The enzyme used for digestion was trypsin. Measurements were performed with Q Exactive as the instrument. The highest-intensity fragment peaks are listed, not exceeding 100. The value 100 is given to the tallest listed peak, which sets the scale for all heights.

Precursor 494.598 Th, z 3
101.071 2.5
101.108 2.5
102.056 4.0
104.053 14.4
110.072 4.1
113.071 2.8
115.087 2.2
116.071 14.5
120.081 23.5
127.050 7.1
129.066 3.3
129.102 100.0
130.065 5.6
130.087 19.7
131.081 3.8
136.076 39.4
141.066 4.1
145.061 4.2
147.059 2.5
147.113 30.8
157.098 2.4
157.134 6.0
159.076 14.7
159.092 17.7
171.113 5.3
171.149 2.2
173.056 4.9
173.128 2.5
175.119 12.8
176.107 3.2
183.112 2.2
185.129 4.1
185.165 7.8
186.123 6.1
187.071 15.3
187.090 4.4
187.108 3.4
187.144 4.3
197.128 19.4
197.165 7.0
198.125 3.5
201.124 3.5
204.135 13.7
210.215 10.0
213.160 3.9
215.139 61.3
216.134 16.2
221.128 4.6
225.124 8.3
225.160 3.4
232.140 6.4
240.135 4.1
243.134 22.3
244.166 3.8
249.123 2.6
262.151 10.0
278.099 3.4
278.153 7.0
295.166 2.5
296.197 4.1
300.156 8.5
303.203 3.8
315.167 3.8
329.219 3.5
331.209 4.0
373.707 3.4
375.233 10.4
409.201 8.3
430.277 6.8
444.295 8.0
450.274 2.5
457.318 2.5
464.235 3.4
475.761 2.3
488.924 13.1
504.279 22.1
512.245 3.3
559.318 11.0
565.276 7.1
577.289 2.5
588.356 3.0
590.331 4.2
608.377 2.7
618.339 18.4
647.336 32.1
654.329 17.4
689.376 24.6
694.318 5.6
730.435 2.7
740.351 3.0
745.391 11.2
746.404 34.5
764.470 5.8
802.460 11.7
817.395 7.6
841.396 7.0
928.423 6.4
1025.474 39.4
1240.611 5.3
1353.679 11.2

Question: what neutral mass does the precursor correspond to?
1480.772 Da [(m/z − 1.00728) × 3].

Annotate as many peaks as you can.
y1+ +K (147.113); y2+ +M (278.153); y3+ +W (464.235); y4+ +T (565.276); y5+ +E (694.318); y6+ +F (841.396); y7+ +S (928.423); y8+ +P (1025.474); y9++ +K (577.289); y10+ +S (1240.611); y11+ +L (1353.679); b3+ +KLS (329.219); b4+ +K (457.318); y1-H2O+ (129.102); y1-NH3+ (130.087); b2-NH3+ (225.160); a1+ (101.108); precursor-NH3+++ (488.924); E immonium (102.056); M immonium (104.053); F immonium (120.081); W immonium (159.092)

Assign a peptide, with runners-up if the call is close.
KLSKPSFETWMK
Posterior probability: 0.99

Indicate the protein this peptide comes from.
Chromosomal replication initiator protein DnaA (dnaA, P05648), residues 18 to 29.

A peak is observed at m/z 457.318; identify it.
m/z 457.318 = b4+; the first 4 residues (KLSK), charge 1+.

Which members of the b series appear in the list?
b3 and b4.

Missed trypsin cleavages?
Yes, 1; the enzyme did not cut after K1.